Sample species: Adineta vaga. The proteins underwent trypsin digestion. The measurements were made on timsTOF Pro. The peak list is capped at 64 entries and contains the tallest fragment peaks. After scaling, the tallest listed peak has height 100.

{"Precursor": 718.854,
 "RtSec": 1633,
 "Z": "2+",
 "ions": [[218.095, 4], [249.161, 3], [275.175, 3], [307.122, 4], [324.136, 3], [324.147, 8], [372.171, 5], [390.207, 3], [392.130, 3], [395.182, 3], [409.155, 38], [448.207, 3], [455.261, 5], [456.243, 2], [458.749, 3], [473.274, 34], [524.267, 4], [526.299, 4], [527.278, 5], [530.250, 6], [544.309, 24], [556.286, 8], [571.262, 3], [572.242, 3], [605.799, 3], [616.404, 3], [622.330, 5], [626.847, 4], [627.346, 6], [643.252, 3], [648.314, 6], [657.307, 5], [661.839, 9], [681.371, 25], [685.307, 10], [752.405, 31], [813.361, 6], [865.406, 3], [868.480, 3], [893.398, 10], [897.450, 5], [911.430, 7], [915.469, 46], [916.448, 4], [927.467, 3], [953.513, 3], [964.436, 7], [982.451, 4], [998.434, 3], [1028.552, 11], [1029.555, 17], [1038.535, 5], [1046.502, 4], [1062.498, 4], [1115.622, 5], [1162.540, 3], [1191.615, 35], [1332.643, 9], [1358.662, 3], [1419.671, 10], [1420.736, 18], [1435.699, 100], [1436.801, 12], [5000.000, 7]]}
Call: NMYIYAHAPTQK (prob. 99%)
Elemental formula: C65H97N17O18S
Share of listed intensity explained: 51%
Backbone bonds with an ion: 9 of 11
Order not fixed by the main ion series: P9-T10, Q11-K12
Fragment annotation: 275.175 -> y2, 473.274 -> y4, 544.309 -> y5, 681.371 -> y6, 752.405 -> y7, 915.469 -> y8, 1028.552 -> y9, 1191.615 -> y10, 661.839 -> y11^2, 409.155 -> b3, 685.307 -> b5, 893.398 -> b7, 964.436 -> b8, 1162.540 -> b10, 455.261 -> y4-H2O, 456.243 -> y4-NH3, 526.299 -> y5-H2O, 527.278 -> y5-NH3, 897.450 -> y8-H2O, 392.130 -> b3-NH3, 218.095 -> a2, 657.307 -> a5, 865.406 -> a7, 571.262 -> int(MYIY)